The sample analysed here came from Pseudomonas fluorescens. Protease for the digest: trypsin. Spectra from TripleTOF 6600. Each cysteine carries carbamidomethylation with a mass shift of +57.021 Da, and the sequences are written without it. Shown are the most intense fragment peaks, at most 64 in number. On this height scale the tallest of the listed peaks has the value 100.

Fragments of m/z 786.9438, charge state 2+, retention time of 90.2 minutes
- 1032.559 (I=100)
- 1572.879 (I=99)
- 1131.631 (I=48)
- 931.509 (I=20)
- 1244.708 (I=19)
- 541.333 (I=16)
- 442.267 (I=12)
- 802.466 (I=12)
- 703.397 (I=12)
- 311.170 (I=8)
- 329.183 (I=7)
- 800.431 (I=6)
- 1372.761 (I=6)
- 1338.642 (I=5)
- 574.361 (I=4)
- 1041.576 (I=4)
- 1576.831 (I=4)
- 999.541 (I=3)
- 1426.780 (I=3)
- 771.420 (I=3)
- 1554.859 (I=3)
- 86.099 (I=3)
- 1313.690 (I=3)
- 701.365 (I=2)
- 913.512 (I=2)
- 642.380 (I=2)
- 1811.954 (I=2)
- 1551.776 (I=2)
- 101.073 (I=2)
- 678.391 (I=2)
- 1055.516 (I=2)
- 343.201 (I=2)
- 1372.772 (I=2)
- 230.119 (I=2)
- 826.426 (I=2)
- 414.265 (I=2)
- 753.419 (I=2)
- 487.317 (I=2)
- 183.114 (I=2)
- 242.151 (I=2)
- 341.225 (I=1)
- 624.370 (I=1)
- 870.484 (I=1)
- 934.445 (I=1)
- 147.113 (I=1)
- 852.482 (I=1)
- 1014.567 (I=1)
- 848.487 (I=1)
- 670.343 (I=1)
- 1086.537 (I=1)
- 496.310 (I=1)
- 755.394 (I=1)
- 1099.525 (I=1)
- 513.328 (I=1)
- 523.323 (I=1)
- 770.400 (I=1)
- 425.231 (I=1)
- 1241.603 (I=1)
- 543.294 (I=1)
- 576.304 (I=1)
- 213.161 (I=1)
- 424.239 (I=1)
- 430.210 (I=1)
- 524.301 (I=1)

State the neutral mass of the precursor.
M = (m/z − 1.00728) × 2 = 1571.873 Da.

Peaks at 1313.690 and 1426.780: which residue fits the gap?
The observed gap, 113.090, agrees with the residue mass of leucine or isoleucine (L/I), 113.084.

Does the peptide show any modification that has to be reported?
No.

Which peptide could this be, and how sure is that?
VTQLVTEVESNLLK
Estimated confidence: near certain
Other possibilities: none in contention

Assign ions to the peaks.
y9 (1032.559) | p (1572.879) | y10 (1131.631) | y8 (931.509) | y11 (1244.708) | b5 (541.333) | b4 (442.267) | y7 (802.466) | y6 (703.397) | b3-18 (311.170) | b3 (329.183) | y5 (574.361) | b9 (999.541) | b13 (1426.780) | b7 (771.420) | imm. L/I (86.099) | b12 (1313.690) | y8-18 (913.512) | b6 (642.380) | y12 (1372.772) | b7-18 (753.419) | y4 (487.317) | b2-18 (183.114) | internal-QL (242.151) | b6-18 (624.370) | b8 (870.484) | y1 (147.113) | b8-18 (852.482) | b5-18 (523.323) | internal-LV (213.161) | b5-17 (524.301)

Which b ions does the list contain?
b3, b4, b5, b6, b7, b8, b9, b12 and b13.